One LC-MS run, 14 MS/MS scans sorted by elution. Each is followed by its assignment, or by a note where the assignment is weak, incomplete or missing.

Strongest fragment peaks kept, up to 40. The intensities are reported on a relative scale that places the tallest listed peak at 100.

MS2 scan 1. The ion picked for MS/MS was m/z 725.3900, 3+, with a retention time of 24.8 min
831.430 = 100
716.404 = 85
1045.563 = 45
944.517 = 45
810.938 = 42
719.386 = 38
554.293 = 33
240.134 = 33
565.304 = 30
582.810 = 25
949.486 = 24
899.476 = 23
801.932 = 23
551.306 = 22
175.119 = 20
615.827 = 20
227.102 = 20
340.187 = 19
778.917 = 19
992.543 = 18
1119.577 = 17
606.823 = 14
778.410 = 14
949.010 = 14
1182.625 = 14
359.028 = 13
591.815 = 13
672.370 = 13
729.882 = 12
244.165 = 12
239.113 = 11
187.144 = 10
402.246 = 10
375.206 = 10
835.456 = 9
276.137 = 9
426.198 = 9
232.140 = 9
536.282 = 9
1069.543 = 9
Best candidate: M(ox)KVEITGNNIDITPGIRER via the M+2 peak
How sure: about even
Fragment ions: {"899.476": "y16^2+", "175.119": "y1", "778.917": "y14^2+ M+1", "778.410": "y14^2+", "949.010": "y17^2+", "375.206": "b3", "276.137": "b2"}

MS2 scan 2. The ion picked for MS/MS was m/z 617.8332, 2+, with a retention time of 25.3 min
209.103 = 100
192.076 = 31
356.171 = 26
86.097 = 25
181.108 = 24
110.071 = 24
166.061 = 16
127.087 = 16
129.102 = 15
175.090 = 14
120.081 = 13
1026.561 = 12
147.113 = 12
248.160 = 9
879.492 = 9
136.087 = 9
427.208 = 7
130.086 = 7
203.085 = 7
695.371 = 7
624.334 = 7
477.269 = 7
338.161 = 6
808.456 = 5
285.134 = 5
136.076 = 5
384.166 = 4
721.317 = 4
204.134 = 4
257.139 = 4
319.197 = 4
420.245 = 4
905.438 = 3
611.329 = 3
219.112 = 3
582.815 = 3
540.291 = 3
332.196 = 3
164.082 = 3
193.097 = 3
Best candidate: AHFALAFGTATK
How sure: almost certain
PTMs: none; Chemical formula: C58H87N15O15; Mass error: +1.0 ppm; Share of listed intensity explained: 74%; Taxon: Aliivibrio salmonicida; Order not shown by the fragments: A1-H2
Fragment ions: {"209.103": "b2", "356.171": "b3", "86.097": "immonium L/I", "181.108": "a2", "110.071": "immonium H", "129.102": "y1-18", "120.081": "immonium F", "1026.561": "y10", "147.113": "y1", "248.160": "y2", "879.492": "y9", "427.208": "b4", "130.086": "y1-17", "695.371": "y7", "624.334": "y6", "477.269": "y5", "338.161": "b3-18", "808.456": "y8", "285.134": "internal HF", "257.139": "internal HF-28", "319.197": "y3", "420.245": "y4", "611.329": "b6", "219.112": "internal FA", "540.291": "b5", "332.196": "internal FAL"}

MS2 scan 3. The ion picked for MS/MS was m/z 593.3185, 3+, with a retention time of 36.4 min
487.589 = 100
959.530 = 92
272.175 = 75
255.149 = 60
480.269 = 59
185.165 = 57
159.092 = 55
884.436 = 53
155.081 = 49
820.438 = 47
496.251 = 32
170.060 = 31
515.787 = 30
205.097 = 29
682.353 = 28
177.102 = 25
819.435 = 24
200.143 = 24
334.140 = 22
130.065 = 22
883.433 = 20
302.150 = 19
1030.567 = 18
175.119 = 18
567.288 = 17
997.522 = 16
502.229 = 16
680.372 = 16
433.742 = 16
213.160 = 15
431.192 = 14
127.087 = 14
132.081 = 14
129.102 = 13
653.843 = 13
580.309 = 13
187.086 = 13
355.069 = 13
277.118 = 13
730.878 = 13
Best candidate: unidentified

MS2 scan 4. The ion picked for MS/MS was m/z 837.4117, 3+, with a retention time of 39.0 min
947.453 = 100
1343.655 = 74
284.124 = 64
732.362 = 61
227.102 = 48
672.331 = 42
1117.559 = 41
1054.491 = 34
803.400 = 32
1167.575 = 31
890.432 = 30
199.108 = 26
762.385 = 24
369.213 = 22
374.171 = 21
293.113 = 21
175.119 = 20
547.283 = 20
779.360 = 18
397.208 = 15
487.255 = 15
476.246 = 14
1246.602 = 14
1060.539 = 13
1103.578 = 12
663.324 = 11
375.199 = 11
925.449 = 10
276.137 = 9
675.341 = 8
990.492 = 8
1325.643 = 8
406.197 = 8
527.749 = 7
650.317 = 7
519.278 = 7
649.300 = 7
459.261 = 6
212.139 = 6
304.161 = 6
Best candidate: M(ox)KPEFIYEIPEGLGSAGQATAER
How sure: almost certain
PTMs: oxidation on M1; Chemical formula: C110H172N28O37S; Mass error: -1.0 ppm; Share of listed intensity explained: 97%; Taxon: Aliivibrio salmonicida; Order not shown by the fragments: M1-K2, P3-F5
Fragment ions: {"947.453": "y10", "1343.655": "y14", "284.124": "internal PEG", "732.362": "y7", "227.102": "internal PE", "672.331": "y14^2+", "1117.559": "y12", "1054.491": "b8", "803.400": "y8", "1167.575": "b9", "890.432": "y9", "199.108": "internal PE-28", "762.385": "b6", "374.171": "internal PEF", "293.113": "internal YE", "175.119": "y1", "547.283": "y5", "779.360": "internal PEFIYE", "397.208": "internal IPEG", "487.255": "internal PEFI", "476.246": "y4", "1246.602": "y13", "1060.539": "y11", "1103.578": "b9-64", "663.324": "y14-18^2+", "375.199": "y3", "925.449": "b7", "276.137": "b2", "675.341": "y6", "990.492": "b8-64", "1325.643": "y14-18", "406.197": "internal IYE", "527.749": "b8^2+", "650.317": "internal PEFIY", "519.278": "internal IYEI", "649.300": "b5", "212.139": "b2-64", "304.161": "y2"}

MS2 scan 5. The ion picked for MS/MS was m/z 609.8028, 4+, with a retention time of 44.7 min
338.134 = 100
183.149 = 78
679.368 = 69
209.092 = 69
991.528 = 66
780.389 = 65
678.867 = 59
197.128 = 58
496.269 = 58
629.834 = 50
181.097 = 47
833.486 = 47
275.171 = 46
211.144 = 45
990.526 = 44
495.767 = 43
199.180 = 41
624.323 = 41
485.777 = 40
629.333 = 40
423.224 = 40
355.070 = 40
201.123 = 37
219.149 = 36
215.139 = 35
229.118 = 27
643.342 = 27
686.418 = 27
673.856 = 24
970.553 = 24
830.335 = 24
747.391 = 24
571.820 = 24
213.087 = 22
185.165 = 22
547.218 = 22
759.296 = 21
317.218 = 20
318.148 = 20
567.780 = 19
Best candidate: NM(ox)N(deam)GLPDALFVIDADHEHIAVK
How sure: more likely than not
Also possible: N(deam)M(ox)NGLPDALFVIDADHEHIAVK - less likely
Taxon: Aliivibrio salmonicida
Fragment ions (best match): {"624.323": "y11^2+", "673.856": "y12^2+", "830.335": "b8", "747.391": "y13^2+", "547.218": "b5", "759.296": "b7", "317.218": "y3", "567.780": "y10^2+"}

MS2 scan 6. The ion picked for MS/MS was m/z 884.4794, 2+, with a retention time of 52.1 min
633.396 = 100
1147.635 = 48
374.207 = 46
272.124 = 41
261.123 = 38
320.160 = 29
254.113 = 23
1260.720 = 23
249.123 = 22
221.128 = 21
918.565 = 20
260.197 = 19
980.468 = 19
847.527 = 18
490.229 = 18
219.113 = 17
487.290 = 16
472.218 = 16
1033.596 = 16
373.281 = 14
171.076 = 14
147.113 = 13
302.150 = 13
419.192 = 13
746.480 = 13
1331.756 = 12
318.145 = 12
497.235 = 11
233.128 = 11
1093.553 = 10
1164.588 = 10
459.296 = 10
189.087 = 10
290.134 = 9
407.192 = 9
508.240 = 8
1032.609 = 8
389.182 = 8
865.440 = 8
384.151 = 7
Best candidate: TSTFALNN(deam)ATLPYIIK
How sure: about even
Also possible: TSTFALN(deam)NATLPYIIK - about even
Taxon: Aliivibrio salmonicida
Fragment ions (best match): {"633.396": "y5", "1147.635": "y10", "374.207": "internal LPY", "272.124": "b3-18", "261.123": "internal PY", "320.160": "internal TFA", "1260.720": "y11", "249.123": "internal TF", "221.128": "internal TF-28", "918.565": "y8", "260.197": "y2", "847.527": "y7", "490.229": "b5-18", "219.113": "internal FA", "487.290": "internal LPYI", "1033.596": "y9", "373.281": "y3", "171.076": "b2-18", "147.113": "y1", "302.150": "internal TFA-18", "419.192": "b4-18", "746.480": "y6", "1331.756": "y12", "233.128": "internal PY-28", "189.087": "b2", "290.134": "b3", "407.192": "internal STFA", "508.240": "b5"}

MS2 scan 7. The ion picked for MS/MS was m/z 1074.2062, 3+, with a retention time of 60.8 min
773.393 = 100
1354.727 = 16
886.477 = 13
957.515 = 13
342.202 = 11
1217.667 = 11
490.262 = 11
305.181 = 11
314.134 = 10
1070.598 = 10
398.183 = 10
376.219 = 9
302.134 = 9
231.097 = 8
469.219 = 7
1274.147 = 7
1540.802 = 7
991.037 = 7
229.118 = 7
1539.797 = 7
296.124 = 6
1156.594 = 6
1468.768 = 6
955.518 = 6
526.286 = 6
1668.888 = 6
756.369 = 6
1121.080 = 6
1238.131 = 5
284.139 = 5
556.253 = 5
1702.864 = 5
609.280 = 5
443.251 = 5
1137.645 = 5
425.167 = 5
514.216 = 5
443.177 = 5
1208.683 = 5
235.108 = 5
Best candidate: LVETTEAYAMEAGALSNIHFLAIPWNASAK via the M+2 peak
How sure: highly likely
PTMs: none; Chemical formula: C146H224N36O44S; Share of listed intensity explained: 80%; Taxon: Aliivibrio salmonicida; Order not shown by the fragments: L1-E3, T5-A7, M10-E11, G13-L15, S16-I18, P24-W25, S28-K30
Fragment ions: {"773.393": "y7", "1354.727": "y12", "886.477": "y8", "957.515": "y9", "342.202": "b3", "1217.667": "y11", "490.262": "y5", "305.181": "y3", "1070.598": "y10", "398.183": "internal PWN", "376.219": "y4", "302.134": "internal TEA", "231.097": "internal ET", "469.219": "internal PWNA", "991.037": "y19^2+", "229.118": "internal VE", "1156.594": "y22^2+", "955.518": "y18^2+", "526.286": "b5-18", "1668.888": "y15", "756.369": "y7-17", "1121.080": "y21^2+", "1238.131": "y23^2+", "284.139": "internal PW", "556.253": "internal PWNAS", "443.251": "b4", "235.108": "internal AY"}

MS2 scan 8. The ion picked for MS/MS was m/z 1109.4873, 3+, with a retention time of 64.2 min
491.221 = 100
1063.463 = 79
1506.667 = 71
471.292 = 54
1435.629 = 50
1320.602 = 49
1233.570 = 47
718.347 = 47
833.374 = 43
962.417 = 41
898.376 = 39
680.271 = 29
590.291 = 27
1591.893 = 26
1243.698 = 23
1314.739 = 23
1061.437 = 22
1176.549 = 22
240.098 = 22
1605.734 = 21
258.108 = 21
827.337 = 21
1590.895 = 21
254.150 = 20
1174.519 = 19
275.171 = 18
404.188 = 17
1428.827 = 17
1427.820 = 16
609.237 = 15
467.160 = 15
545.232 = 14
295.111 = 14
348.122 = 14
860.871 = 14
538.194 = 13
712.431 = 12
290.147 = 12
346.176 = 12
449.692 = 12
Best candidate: FM(ox)GDAAAFAYISMEQAVADSGLTEDQVSNDR via the M+1 peak
How sure: more likely than not
Also possible: FM(ox)GDAAAFAYISMEQ(deam)AVADSGLTEDQVSNDR - less likely
Taxon: Aliivibrio salmonicida
Fragment ions (best match): {"491.221": "y4", "1063.463": "y9", "1506.667": "y14", "1435.629": "y13", "1320.602": "y12", "1233.570": "y11", "718.347": "y6", "833.374": "y7", "962.417": "y8", "898.376": "b9", "680.271": "b7", "590.291": "y5", "1061.437": "b10", "1176.549": "y10", "240.098": "internal EQ-18", "1605.734": "y15", "258.108": "internal EQ", "827.337": "b8", "1174.519": "b11", "404.188": "y3", "609.237": "b6", "467.160": "b4", "545.232": "b6-64", "295.111": "b2", "348.122": "internal SME", "538.194": "b5", "290.147": "y2"}

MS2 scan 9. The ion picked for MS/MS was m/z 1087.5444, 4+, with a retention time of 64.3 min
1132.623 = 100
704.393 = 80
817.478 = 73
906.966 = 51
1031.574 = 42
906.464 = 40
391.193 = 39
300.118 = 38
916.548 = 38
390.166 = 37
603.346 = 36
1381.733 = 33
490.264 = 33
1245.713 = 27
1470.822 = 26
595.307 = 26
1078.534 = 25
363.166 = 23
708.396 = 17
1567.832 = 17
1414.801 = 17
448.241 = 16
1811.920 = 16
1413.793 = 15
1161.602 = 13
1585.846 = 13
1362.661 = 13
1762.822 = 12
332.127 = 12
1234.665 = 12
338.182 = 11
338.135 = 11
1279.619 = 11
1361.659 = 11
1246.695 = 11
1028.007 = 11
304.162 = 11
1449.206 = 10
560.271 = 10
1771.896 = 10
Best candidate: TSEPEYVANYLQWHLDQKEISLDN(deam)GPAITDVITLVSER via the M+2 peak
How sure: highly likely
PTMs: deamidation on N24; Chemical formula: C193H298N48O66; Share of listed intensity explained: 62%; Taxon: Aliivibrio salmonicida; Order not shown by the fragments: T1-D23, P26-A27, E37-R38
Fragment ions: {"1132.623": "y10", "704.393": "y6", "817.478": "y7", "1031.574": "y9", "391.193": "y3", "300.118": "b3-18", "916.548": "y8", "390.166": "internal PEY", "603.346": "y5", "490.264": "y4", "1245.713": "y11", "1470.822": "y14", "1567.832": "y15-18", "1414.801": "y13 M+1", "1413.793": "y13", "1585.846": "y15", "304.162": "y2", "560.271": "internal PEYVA"}

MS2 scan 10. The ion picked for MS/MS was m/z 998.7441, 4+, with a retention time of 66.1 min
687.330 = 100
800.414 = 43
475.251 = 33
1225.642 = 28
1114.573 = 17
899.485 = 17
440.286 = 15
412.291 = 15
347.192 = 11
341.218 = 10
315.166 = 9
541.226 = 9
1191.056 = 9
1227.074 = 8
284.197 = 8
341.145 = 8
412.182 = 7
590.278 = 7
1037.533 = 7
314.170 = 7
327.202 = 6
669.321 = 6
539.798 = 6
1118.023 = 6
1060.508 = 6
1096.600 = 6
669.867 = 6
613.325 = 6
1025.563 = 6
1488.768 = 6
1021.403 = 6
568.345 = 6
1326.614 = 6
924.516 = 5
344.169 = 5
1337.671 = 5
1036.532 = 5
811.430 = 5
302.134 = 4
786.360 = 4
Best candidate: GILGVQGGELTAELAEAFDYDTNHGAFVSQVLPDGAAEK via the M+2 peak
How sure: almost certain
PTMs: none; Chemical formula: C176H269N45O61; Share of listed intensity explained: 86%; Taxon: Aliivibrio salmonicida; Order not shown by the fragments: G1-L3, G7-E9, A15-A17, F18-H24, G25-V28, S29-Q30, G35-A36, A37-K39
Fragment ions: {"687.330": "y7", "800.414": "y8", "475.251": "y5", "1225.642": "b13", "1114.573": "y11", "899.485": "y9", "440.286": "b5", "412.291": "a5", "347.192": "y3", "341.218": "b4", "315.166": "internal VSQ", "541.226": "internal PDGAAE", "1191.056": "y22^2+", "284.197": "b3", "341.145": "internal PDGA", "412.182": "internal PDGAA", "590.278": "y6", "314.170": "internal AEL", "669.321": "y7-18", "1060.508": "y30^3+", "1096.600": "b12", "1025.563": "b11", "1488.768": "y15", "568.345": "b6", "1326.614": "y25^2+", "924.516": "b10", "344.169": "y7^2+", "811.430": "b9", "302.134": "internal TAE"}

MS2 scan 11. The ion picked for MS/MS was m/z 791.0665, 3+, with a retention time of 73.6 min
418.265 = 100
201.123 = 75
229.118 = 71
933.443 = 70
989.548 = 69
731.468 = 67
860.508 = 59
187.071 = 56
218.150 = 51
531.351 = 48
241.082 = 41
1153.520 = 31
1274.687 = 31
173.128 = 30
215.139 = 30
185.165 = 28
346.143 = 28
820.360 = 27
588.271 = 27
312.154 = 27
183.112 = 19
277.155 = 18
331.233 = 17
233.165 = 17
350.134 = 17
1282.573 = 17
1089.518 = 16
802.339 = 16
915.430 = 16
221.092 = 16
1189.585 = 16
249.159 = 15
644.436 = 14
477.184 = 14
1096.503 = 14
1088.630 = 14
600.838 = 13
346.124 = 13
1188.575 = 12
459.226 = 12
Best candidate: M(ox)PTMIETLYGEVEESILSIAK via the M+1 peak
How sure: highly likely
Also possible: MPTM(ox)IETLYGEVEESILSIAK via the M+1 peak - less likely
PTMs: oxidation on M1; Chemical formula: C104H172N22O36S2; Share of listed intensity explained: 80%; Taxon: Aliivibrio salmonicida; Order not shown by the fragments: M1-T3, I5-T7, A20-K21
Fragment ions (best match): {"418.265": "y4", "201.123": "y2-17", "229.118": "internal EV", "933.443": "b8", "989.548": "y9", "731.468": "y7", "860.508": "y8", "187.071": "internal GE", "218.150": "y2", "531.351": "y5", "1153.520": "b10", "1274.687": "y12", "215.139": "internal TL", "346.143": "b3", "820.360": "b7", "277.155": "internal LY", "331.233": "y3", "350.134": "internal YGE", "1282.573": "b11", "802.339": "b7-18", "915.430": "b8-18", "221.092": "internal YG", "249.159": "internal LY-28", "644.436": "y6", "477.184": "b4", "1096.503": "b9", "1088.630": "y10", "346.124": "internal EES"}

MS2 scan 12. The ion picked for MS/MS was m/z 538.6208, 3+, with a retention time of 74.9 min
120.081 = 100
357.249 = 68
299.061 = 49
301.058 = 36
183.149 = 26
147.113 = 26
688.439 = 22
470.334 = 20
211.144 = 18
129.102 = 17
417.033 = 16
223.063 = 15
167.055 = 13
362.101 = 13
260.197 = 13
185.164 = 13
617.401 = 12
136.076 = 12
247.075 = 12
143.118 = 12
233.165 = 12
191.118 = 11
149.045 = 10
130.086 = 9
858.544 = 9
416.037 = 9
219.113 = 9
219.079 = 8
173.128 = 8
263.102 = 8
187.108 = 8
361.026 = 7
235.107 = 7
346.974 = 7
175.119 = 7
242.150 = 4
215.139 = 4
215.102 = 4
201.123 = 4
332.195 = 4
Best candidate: VDMDFFGLAFLPIK via the M+1 peak
How sure: almost certain
PTMs: none; Chemical formula: C79H117N15O19S; Share of listed intensity explained: 65%; Taxon: Aliivibrio salmonicida; Order not shown by the fragments: V1-D2, M3-F6, G7-L8
Fragment ions: {"120.081": "immonium F", "357.249": "y3", "183.149": "internal LP-28", "147.113": "y1", "688.439": "y6", "470.334": "y4", "211.144": "internal LP", "129.102": "y1-18", "362.101": "internal DMD", "260.197": "y2", "617.401": "y5", "247.075": "internal DM", "191.118": "internal AF-28", "130.086": "y1-17", "858.544": "y8", "219.113": "internal AF", "219.079": "internal DM-28", "263.102": "internal DF", "187.108": "a2", "235.107": "internal DF-28", "242.150": "internal GLA", "215.102": "b2", "332.195": "internal LAF"}

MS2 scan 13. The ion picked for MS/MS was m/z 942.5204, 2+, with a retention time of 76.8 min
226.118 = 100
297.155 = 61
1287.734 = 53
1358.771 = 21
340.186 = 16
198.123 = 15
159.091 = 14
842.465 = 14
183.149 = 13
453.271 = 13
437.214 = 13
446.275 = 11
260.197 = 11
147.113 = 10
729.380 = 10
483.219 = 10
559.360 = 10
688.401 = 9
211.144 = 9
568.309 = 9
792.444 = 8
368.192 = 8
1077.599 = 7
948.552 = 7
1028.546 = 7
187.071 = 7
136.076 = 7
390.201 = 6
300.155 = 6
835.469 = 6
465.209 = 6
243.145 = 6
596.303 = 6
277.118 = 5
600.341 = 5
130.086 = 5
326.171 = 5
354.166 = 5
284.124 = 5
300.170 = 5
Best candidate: ADLPQAPIELFELWLK via the M+1 peak
How sure: almost certain
PTMs: none; Chemical formula: C91H139N19O24; Share of listed intensity explained: 58%; Taxon: Aliivibrio salmonicida; Order not shown by the fragments: A1-D2, P4-Q5, P7-I8
Fragment ions: {"297.155": "internal PQA", "1287.734": "y10", "1358.771": "y11", "340.186": "internal PIE", "159.091": "immonium W", "453.271": "internal PIEL", "446.275": "y3", "260.197": "y2", "147.113": "y1", "729.380": "internal PIELFE", "559.360": "y4", "688.401": "y5", "568.309": "a6", "792.444": "y13^2+", "1077.599": "y8", "948.552": "y7", "187.071": "b2", "390.201": "internal ELF", "300.155": "b3", "835.469": "y6", "596.303": "b6", "600.341": "internal PIELF", "130.086": "y1-17", "326.171": "internal DLP"}

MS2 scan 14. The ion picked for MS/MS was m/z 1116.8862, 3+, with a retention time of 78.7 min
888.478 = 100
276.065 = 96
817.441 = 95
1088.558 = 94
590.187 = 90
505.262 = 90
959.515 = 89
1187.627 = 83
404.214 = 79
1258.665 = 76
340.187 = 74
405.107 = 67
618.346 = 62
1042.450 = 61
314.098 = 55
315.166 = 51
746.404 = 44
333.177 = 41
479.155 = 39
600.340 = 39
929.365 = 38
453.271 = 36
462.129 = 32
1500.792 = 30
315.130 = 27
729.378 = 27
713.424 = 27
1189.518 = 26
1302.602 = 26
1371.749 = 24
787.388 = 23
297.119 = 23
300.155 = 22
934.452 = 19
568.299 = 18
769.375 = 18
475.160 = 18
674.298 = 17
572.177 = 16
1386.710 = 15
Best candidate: DC(cam)EGQPELIFIATGSEVELAVEAAAQLTAEGK via the M+2 peak
How sure: almost certain
PTMs: carbamidomethylation on C2; Chemical formula: C144H232N36O53S; Share of listed intensity explained: 89%; Taxon: Aliivibrio salmonicida; Order not shown by the fragments: D1-C2, P6-L8, A12-V17, E30-K32
Fragment ions: {"888.478": "y9", "276.065": "b2", "817.441": "y8", "1088.558": "y11", "590.187": "b5", "505.262": "y5", "959.515": "y10", "1187.627": "y12", "404.214": "y4", "1258.665": "y13", "340.187": "internal PEL", "405.107": "b3", "618.346": "y6", "1042.450": "b9", "315.166": "y3-18", "746.404": "y7", "333.177": "y3", "600.340": "y6-18", "929.365": "b8", "453.271": "internal PELI", "462.129": "b4", "1500.792": "y15", "315.130": "internal EGQ", "729.378": "y7-17", "713.424": "internal PELIFI", "1189.518": "b10", "1302.602": "b11", "1371.749": "y14", "297.119": "internal EGQ-18", "300.155": "internal AVE", "475.160": "internal C(cam)EGQ", "572.177": "b5-18"}

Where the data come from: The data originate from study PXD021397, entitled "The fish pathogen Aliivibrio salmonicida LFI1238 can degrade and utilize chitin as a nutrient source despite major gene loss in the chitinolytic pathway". The sample comes from Aliivibrio salmonicida LFI1238. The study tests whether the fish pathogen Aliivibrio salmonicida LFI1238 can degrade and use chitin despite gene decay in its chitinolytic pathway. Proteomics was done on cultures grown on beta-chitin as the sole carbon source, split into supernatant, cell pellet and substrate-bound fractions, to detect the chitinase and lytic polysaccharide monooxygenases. The sample: strain: LFI1238; medium: minimal medium with 1% beta-chitin as sole carbon source; time: mid-exponential phase. The enzyme used for digestion was trypsin. Recorded with HCD fragmentation (instrument: Q Exactive).